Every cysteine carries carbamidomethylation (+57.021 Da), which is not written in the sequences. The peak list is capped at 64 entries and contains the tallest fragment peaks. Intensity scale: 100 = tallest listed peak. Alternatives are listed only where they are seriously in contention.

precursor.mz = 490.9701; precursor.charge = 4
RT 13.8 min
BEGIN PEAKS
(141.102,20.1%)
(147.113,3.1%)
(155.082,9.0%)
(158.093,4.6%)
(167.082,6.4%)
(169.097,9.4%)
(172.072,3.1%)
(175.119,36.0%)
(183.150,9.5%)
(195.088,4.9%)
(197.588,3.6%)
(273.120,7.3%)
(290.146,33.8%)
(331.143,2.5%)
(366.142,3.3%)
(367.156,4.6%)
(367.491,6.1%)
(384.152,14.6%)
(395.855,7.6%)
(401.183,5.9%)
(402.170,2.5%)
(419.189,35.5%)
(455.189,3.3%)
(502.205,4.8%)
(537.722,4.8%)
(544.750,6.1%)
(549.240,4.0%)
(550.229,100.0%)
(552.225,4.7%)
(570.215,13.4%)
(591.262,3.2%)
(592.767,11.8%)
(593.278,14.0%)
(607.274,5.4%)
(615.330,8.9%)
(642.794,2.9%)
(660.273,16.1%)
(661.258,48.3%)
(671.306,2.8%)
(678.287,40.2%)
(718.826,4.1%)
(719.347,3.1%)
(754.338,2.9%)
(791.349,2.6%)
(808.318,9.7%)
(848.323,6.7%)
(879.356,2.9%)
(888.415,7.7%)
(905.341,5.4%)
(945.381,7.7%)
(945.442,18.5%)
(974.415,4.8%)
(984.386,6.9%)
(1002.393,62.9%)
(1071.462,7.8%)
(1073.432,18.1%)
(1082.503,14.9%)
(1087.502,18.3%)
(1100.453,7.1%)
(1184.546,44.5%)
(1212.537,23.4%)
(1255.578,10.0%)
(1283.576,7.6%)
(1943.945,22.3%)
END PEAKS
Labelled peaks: 175.119 is y1, 290.146 is y2, 419.189 is y3, 550.229 is y4, 678.287 is y5, 888.415 is y7, 945.442 is y8, 1082.503 is y9, 169.097 is b2, 455.189 is b6, 879.356 is b10, 1073.432 is b12, 1283.576 is b14, 158.093 is y1-NH3, 273.120 is y2-NH3, 401.183 is y3-H2O, 660.273 is y5-H2O, 661.258 is y5-NH3, 141.102 is a2, 1255.578 is a14, 155.082 is internal-PG, 172.072 is internal-GGG, 195.088 is internal-HG, 384.152 is internal-PGGGD
Sequence: APGGGDADTHHGPIQMEDR
ID confidence: 0.99
Matched intensity: 56% | From protein: Glycosyltransferase family 28 N-terminal domain-containing protein (SMACR_05173, A0A8S8ZVY4) | Protein positions: 1341-1359

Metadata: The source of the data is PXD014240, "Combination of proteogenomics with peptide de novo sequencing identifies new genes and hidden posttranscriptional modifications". The origin of the sample is Sordaria macrospora. Conditions of this sample: strain: R19027 (wild type); genotype: wild type; genome: PRJNA391581; material: mycelium; time: 7 days; medium: BMM liquid medium; method: trypsin digestion, pH 8. Proteins were digested with trypsin.